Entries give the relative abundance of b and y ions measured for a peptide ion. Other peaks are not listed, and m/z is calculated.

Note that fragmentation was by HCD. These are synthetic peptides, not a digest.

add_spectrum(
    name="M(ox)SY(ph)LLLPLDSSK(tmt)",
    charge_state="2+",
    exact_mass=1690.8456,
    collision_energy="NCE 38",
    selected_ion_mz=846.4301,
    msms=[(235.075,18,"b2"),(376.276,39,"y1"),(438.255,1,"y6^2"),(463.308,9,"y2"),(478.104,42,"b3"),(550.340,32,"y3"),(551.339,7,"y8^2"),(591.188,30,"b4"),(665.367,14,"y4"),(704.273,7,"b5"),(778.451,8,"y5"),(875.504,100,"y6"),(988.588,16,"y7"),(1101.672,5,"y8"),(1214.756,2,"y9")]
)

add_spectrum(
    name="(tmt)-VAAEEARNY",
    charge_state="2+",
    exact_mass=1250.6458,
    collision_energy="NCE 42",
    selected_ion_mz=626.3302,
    msms=[(182.081,8,"y1"),(296.124,11,"y2"),(329.239,65,"b1"),(391.177,1,"y6^2"),(400.276,56,"b2"),(452.225,9,"y3"),(462.215,2,"y8^2"),(471.313,65,"b3"),(478.772,26,"b7^2"),(523.262,72,"y4"),(535.793,6,"b8^2"),(600.355,100,"b4"),(652.305,22,"y5"),(729.398,88,"b5"),(781.348,6,"y6"),(800.435,28,"b6"),(852.385,13,"y7"),(923.422,38,"y8")]
)

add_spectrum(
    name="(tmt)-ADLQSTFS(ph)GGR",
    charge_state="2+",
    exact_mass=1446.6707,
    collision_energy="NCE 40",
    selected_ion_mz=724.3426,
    msms=[(175.119,43,"y1"),(232.140,5,"y2"),(289.162,19,"y3"),(301.207,33,"b1"),(416.234,100,"b2"),(529.318,29,"b3"),(657.377,38,"b4"),(744.409,18,"b5"),(845.457,8,"b6")]
)

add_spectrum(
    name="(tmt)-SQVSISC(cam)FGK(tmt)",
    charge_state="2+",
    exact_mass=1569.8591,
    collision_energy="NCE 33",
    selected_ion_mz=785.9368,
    msms=[(317.202,53,"b1"),(376.276,53,"y1"),(433.297,73,"y2"),(445.261,87,"b2"),(544.329,73,"b3"),(580.366,27,"y3"),(631.361,73,"b4"),(740.396,40,"y4"),(744.445,73,"b5"),(827.428,100,"y5"),(831.477,33,"b6"),(940.512,20,"y6"),(991.508,20,"b7"),(1027.544,100,"y7"),(1126.613,33,"y8"),(1138.576,13,"b8"),(1254.671,7,"y9")]
)

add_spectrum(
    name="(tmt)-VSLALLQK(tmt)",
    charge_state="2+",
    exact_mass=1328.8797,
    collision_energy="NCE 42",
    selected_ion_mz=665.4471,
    msms=[(329.239,62,"b1"),(376.276,59,"y1"),(416.271,69,"b2"),(504.334,49,"y2"),(529.355,57,"b3"),(600.392,100,"b4"),(617.418,37,"y3"),(713.476,57,"b5"),(730.502,23,"y4"),(801.540,18,"y5"),(826.560,20,"b6"),(914.624,6,"y6"),(954.619,5,"b7"),(1001.656,18,"y7")]
)

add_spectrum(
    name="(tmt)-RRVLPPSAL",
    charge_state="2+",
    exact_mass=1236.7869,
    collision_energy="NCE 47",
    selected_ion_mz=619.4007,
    msms=[(132.102,35,"y1"),(203.139,19,"y2"),(290.171,5,"y3"),(377.766,11,"b4^2"),(386.271,22,"b1"),(387.224,39,"y4"),(426.292,19,"b5^2"),(474.819,18,"b6^2"),(484.277,100,"y5"),(518.335,15,"b7^2"),(542.372,16,"b2"),(553.853,4,"b8^2"),(641.441,12,"b3"),(852.530,6,"y8")]
)